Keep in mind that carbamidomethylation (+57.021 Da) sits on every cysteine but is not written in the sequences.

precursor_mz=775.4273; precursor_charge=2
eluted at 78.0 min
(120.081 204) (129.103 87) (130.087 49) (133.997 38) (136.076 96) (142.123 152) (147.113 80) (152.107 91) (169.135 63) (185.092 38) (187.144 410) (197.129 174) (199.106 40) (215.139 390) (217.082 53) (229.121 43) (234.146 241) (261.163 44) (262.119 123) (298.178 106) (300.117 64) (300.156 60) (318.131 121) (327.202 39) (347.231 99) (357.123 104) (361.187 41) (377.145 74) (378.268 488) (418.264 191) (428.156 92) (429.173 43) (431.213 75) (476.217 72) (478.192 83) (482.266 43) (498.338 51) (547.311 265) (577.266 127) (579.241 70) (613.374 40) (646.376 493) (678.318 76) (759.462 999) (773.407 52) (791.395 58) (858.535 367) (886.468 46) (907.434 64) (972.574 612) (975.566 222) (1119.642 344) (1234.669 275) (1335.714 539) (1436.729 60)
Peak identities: 147.113: y1 | 234.146: y2 | 347.231: y3 | 418.264: y4 | 547.311: y5 | 646.376: y6 | 759.462: y7 | 858.535: y8 | 972.574: y9 | 1119.642: y10 | 1234.669: y11 | 1335.714: y12 | 215.139: b2 | 431.213: b4 | 791.395: b7 | 129.103: y1-18 | 130.087: y1-17 | 197.129: b2-18 | 298.178: b3-18 | 886.468: b8-18 | 187.144: a2 | 217.082: int TD | 229.121: int VE | 262.119: int FN | 300.117: int TTD-18 | 300.156: int VEA | 318.131: int TTD | 327.202: int NVI | 361.187: int FNV | 377.145: int DFN | 476.217: int DFNV | 478.192: int TDFN | 120.081: F immonium
Candidates, best first: {"LTTDFNVIVEALSK": 0.99}
Explained intensity: 77%
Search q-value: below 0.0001
Observed mass: 1548.840 Da
Order not shown by the fragments: L1-T2

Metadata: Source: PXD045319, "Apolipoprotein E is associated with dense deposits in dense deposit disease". Species of origin: Homo sapiens. Recorded for this sample: material: laser-microdissected glomeruli (FFPE kidney biopsy). Protein digestion was performed with trypsin.